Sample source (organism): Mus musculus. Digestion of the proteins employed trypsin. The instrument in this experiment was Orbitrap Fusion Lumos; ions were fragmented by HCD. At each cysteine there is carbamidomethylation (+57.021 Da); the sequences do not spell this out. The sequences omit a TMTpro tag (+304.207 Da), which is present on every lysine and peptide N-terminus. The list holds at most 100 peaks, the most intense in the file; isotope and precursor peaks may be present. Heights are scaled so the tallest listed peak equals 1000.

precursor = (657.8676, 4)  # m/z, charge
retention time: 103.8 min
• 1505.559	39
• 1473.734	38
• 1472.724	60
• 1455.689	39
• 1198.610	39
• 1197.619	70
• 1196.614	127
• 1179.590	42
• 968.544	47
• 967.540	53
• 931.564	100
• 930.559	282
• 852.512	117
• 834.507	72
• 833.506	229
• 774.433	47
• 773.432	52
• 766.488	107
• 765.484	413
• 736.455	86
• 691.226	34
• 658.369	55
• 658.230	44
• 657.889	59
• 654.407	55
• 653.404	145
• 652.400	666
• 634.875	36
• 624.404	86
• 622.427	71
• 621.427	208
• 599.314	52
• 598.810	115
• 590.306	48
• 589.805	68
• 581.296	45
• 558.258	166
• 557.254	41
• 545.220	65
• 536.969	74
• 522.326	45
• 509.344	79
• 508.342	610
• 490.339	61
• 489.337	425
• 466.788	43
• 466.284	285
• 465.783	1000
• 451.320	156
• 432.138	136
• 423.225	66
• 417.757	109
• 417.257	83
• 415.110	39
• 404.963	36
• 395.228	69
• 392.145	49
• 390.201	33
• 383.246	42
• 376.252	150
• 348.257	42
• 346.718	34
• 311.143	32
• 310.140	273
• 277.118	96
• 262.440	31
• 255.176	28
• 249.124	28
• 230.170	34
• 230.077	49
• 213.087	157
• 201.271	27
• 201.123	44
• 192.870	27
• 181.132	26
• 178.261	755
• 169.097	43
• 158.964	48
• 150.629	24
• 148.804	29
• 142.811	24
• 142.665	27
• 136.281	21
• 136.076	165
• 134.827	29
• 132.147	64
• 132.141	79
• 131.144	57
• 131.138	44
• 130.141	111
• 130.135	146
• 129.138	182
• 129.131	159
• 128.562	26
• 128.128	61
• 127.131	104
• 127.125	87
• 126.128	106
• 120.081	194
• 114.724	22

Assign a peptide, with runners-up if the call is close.
ALYLSDNDFEILPPDIGK
Match probability: 99%

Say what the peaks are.
120.08 imm F; 126.13 reporter ion; 127.13 reporter ion; 127.13 reporter ion; 128.13 reporter ion; 129.13 reporter ion; 129.14 reporter ion; 130.14 reporter ion; 130.14 reporter ion; 131.14 reporter ion; 131.14 reporter ion; 132.14 reporter ion; 132.15 reporter ion; 136.08 imm Y; 201.12 int LS; 213.09 int PD; 230.08 int DN; 249.12 int FE-CO; 277.12 int FE; 310.14 int PPD; 311.14 int PPD isotope; 348.26 a1; 376.25 b1; 390.20 int FEI; 392.15 int DFE; 417.26 y5++; 423.23 int LPPD; 432.14 int SDND; 451.32 y1; 465.78 y6++; 466.28 y6++ isotope; 466.79 y6++ 2nd isotope; 489.34 b2; 490.34 b2 isotope; 508.34 y2; 509.34 y2 isotope; 522.33 y7++; 621.43 y3; 622.43 y3 isotope; 624.40 a3; 634.88 y9-NH3++; 652.40 b3; 653.40 b3 isotope; 654.41 b3 2nd isotope; 736.46 y4; 765.48 b4; 766.49 b4 isotope; 833.51 y5; 834.51 y5 isotope; 852.51 b5; 930.56 y6; 931.56 y6 isotope; 967.54 b6; 968.54 b6 isotope; 1179.59 b8-NH3; 1196.61 b8; 1197.62 b8 isotope; 1455.69 b10-NH3; 1472.72 b10; 1473.73 b10 isotope

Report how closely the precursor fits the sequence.
Theoretical m/z = 657.8659, thus error = +2.6 ppm.

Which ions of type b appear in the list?
b1, b2, b3, b4, b5, b6, b8 and b10.

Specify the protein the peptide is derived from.
Ras suppressor protein 1 (Rsu1, Q01730), residues 138 to 155.